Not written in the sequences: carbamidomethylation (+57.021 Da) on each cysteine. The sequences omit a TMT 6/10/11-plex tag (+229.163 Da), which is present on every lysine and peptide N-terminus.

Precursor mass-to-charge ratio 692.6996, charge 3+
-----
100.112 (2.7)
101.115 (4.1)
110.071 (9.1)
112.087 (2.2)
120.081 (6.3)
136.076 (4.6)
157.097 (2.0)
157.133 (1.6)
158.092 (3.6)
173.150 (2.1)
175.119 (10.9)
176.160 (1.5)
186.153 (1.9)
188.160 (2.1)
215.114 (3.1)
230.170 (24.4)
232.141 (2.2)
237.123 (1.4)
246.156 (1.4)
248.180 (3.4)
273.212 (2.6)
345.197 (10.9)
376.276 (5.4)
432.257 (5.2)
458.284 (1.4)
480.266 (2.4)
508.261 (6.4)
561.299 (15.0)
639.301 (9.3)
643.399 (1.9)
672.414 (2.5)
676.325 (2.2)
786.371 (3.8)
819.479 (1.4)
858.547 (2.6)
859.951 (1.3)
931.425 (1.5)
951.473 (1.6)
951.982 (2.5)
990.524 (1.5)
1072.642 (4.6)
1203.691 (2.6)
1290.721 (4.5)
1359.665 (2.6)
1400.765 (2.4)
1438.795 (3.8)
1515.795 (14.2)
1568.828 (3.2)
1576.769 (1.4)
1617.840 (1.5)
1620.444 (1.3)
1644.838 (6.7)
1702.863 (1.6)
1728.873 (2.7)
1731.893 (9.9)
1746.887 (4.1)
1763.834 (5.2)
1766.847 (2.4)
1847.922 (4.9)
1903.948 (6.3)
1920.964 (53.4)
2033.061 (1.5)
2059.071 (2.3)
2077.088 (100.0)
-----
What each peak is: 175.12 y(1); 232.14 y(2); 432.26 y(4); 561.30 y(5); 676.33 y(6); 1203.69 y(9); 1290.72 y(10); 1568.83 y(12); 1731.89 y(13); 345.20 b(1); 508.26 b(2); 639.30 b(3); 786.37 b(4); 1400.77 b(8); 1515.80 b(9); 1644.84 b(10); 158.09 y(1)-NH3; 215.11 y(2)-NH3; 480.27 a(2); 643.40 internal GLKD; 112.09 imm(R-NH3); 120.08 imm(F); 136.08 imm(Y); 230.17 whole tag
Peptide call: DYMFSGLKDETVGR, 99%
Modifications: only the fixed ones
Formula: C86[13C]8H148N20[15N]2O28S
Precursor error: +0.3 ppm
Share of listed intensity explained: 38%
Backbone bonds with an ion: 10 of 13
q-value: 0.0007
Protein match: Protein XRP2 (RP2, O75695)
Protein positions: 39-52
Precursor neutral mass: 2075.077 Da
Residues whose order the peaks leave open: G6-K8, T11-V12

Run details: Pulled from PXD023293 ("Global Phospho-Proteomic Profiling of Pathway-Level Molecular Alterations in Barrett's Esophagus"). The sample analysed here came from Homo sapiens. Recorded for this sample: material: esophageal biopsy; multiplexed: Barrett's esophagus, paired adjacent normal and non-Barrett's control biopsies. The digest was prepared with trypsin. Spectrometer: Q Exactive HF-X. These are deconvoluted peaks, so an ion of higher charge, the precursor included, can appear at its 1+ m/z.